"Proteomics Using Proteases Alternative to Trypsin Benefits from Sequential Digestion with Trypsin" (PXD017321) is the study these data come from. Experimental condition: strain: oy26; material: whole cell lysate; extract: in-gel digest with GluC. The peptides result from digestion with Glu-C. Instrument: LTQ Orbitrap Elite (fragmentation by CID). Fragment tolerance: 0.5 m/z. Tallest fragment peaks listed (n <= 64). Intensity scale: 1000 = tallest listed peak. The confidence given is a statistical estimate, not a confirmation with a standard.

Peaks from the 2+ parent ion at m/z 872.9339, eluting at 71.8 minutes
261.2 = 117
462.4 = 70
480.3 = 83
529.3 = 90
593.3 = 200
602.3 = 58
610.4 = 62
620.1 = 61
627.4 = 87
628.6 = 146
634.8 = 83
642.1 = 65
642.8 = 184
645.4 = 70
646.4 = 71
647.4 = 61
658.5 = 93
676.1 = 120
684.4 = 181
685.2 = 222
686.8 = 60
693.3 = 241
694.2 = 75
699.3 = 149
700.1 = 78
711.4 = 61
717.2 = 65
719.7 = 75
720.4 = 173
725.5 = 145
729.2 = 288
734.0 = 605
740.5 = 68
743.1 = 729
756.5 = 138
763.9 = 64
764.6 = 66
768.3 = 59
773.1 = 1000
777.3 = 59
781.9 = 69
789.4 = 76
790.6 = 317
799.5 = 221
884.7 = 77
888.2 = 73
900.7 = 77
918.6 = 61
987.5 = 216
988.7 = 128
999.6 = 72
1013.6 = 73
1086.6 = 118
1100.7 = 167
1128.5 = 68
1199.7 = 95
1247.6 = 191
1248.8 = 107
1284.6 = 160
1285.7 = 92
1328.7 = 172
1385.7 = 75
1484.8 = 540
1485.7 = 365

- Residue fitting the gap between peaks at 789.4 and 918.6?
  A difference of 129.2 is observed; it matches glutamate (E), residue mass 129.0.

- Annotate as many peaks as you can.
  261.2 → y2+ +IE
789.4 → y7+
918.6 → y8+ +E
1247.6 → y11+ +SNQ
773.1 → y14++ +PTV
699.3 → b7+
1199.7 → b11+
1328.7 → b12+ +E
1385.7 → b13+ +G
693.3 → b13++
1484.8 → b14+ +V
743.1 → b14++
529.3 → y5-NH3+
763.9 → y14-H2O++
480.3 → b5-H2O+
734.0 → b14-H2O++
790.6 → b15-H2O++
799.5 → b15++ or a8+
1248.8 → y11+ iso1
1485.7 → b14+ iso1

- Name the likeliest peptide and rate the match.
  * SLPTVSNQEKDEGVIE - secure

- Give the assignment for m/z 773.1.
  m/z 773.1 is y14++: the last 14 residues (PTVSNQEKDEGVIE), charge 2+.

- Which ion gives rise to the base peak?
  m/z 773.1, ion y14++, the last 14 residues (PTVSNQEKDEGVIE), charge 2+.

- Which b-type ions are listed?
  b7, b11, b12, b13 and b14.

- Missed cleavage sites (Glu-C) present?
  2, on the C-terminal side of E9 and E12.